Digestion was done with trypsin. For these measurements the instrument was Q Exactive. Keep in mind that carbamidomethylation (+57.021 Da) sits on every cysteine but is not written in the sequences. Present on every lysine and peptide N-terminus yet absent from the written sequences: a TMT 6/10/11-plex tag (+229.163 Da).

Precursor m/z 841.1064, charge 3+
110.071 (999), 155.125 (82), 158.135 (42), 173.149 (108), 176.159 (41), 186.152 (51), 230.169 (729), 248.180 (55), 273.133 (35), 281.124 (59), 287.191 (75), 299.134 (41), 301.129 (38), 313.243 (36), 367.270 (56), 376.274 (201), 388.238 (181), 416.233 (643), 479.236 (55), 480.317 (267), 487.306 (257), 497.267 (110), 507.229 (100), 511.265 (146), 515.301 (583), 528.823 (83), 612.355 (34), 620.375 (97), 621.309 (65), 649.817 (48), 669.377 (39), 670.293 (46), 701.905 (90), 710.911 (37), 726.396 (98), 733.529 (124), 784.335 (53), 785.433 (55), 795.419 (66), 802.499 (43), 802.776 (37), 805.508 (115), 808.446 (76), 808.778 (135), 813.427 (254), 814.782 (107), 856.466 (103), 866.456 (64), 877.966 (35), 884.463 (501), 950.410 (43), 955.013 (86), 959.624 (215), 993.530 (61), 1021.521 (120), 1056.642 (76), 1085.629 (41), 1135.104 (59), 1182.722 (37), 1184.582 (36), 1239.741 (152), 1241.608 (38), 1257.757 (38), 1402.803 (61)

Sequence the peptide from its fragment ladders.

The 3+ precursor ion, m/z 841.1064, has neutral mass 2520.297 Da.

y ions, from the C-terminus, starting at water plus a proton (19.018):
y1 376.274: +357.256 = K(+229.16)
y2 733.529: +357.255 = K(+229.16)
y4 959.624: +226.095 = possibly E + P
MH+ exceeds the last y ion by 1561.68, corresponding to a stretch of undetermined residues

b ions in order from the N-terminus, measured from a proton (1.007):
b1 287.191: +286.184 = G with the terminal +229.16
b2 416.233: +129.042 = E
b3 515.301: +99.068 = V
b4 612.355: +97.054 = P
b5 669.377: +57.022 = G
b6 726.396: +57.019 = G
b7 813.427: +87.031 = S
b8 884.463: +71.036 = A
b9 1021.521: +137.058 = H
b10 1184.582: +163.061 = Y
b11 1241.608: +57.026 = G

Joining the ladders at b 1241.608 and y 959.624: 321.08 = a stretch of undetermined residues

What the steps support is GEVPGGSAHYG[321.08][226.095]KK; they leave the rest open.

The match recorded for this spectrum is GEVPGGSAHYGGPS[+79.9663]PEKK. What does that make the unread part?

321.08 Da is GPS[+79.9663], whose residues add up to 321.073.
226.095 Da is PE, whose residues add up to 226.095.
The peptide's calculated mass is 2520.298 Da.

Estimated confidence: high
Annotation: y1 at 376.274; y2 at 733.529; y2^2+ at 367.270; y4 at 959.624; y4^2+ at 480.317; b1 at 287.191; b2 at 416.233; b3 at 515.301; b4 at 612.355; b5 at 669.377; b6 at 726.396; b7 at 813.427; b8 at 884.463; b9 at 1021.521; b9^2+ at 511.265; b10 at 1184.582; b11 at 1241.608; b11^2+ at 621.309; b12^2+ at 649.817; y7-H3PO4 at 1182.722; y8-H3PO4 at 1239.741; y8-H3PO4^2+ at 620.375; y9-H3PO4 at 1402.803; y9-H3PO4^2+ at 701.905; y15-H3PO4^2+ at 955.013; b7-H2O at 795.419; b8-H2O at 866.456; a2 at 388.238; a3 at 487.306; a7 at 785.433; a8 at 856.466; a9 at 993.530; prec-H3PO4^3+ at 808.446; internal-HY-CO at 273.133; internal-PGGS at 299.134; internal-HY at 301.129; internal-PGGSAH at 507.229; H immonium at 110.071; tag ion at 230.169; prec-H3PO4^3+ iso1 at 808.778